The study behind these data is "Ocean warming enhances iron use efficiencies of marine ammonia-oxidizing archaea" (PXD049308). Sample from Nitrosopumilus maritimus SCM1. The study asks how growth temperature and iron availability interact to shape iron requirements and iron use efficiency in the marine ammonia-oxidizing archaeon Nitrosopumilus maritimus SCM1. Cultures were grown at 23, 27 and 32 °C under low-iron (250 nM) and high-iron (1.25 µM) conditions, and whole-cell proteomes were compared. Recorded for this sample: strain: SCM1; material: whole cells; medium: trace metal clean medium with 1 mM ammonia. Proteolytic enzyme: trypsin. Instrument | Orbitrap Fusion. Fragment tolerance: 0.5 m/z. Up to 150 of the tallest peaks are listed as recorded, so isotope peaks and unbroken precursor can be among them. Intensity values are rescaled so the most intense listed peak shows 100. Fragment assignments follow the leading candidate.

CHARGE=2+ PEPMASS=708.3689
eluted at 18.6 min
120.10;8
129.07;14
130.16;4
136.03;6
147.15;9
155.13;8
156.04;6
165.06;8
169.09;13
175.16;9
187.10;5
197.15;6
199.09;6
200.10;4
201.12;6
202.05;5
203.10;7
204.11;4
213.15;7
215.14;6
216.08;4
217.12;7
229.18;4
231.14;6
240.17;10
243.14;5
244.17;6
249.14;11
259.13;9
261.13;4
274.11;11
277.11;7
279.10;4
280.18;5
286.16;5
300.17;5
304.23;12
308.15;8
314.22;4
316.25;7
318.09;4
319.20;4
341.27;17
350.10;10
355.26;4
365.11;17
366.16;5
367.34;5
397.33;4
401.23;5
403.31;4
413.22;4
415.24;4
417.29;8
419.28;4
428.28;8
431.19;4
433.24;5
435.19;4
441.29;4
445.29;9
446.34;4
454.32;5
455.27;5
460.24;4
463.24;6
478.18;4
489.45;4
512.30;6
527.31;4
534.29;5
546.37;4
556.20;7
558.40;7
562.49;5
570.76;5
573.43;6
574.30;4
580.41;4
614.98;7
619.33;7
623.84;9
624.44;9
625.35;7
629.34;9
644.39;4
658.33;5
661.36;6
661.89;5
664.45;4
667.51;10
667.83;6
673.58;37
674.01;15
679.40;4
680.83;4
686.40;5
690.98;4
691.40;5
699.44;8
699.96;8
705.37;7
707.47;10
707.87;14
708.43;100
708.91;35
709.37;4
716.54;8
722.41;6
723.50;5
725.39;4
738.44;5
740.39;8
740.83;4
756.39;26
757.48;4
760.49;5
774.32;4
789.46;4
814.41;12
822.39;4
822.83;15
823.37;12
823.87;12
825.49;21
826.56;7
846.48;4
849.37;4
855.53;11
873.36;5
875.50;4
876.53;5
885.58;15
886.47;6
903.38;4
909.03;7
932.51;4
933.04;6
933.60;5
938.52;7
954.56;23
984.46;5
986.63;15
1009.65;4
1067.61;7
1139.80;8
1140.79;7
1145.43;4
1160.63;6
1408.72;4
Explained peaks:
147.15,y1 +K
397.33,y3 +HL
624.44,y5 +IN
738.44,y6 +N
825.49,y7 +S
938.52,y8 +I
1139.80,y10 +SN
277.11,b2 +EF
478.18,b4 +SN
129.07,y1-H2O
259.13,b2-H2O
460.24,b4-H2O
774.32,b7-H2O
249.14,a2
699.44,precursor-H2O^2
120.10,imm. F
826.56,y7 13C
1140.79,y10 13C
Peptide call: EFSNISNINHLK [90%]
Monoisotopic mass: 1414.7205 Da
Share of listed intensity explained: 12%
Bonds covered: 7 of 11
Protein: NAD-dependent epimerase/dehydratase (Nmar_0122, A9A161)
Location: 35-46
Measured neutral mass: 1414.723 Da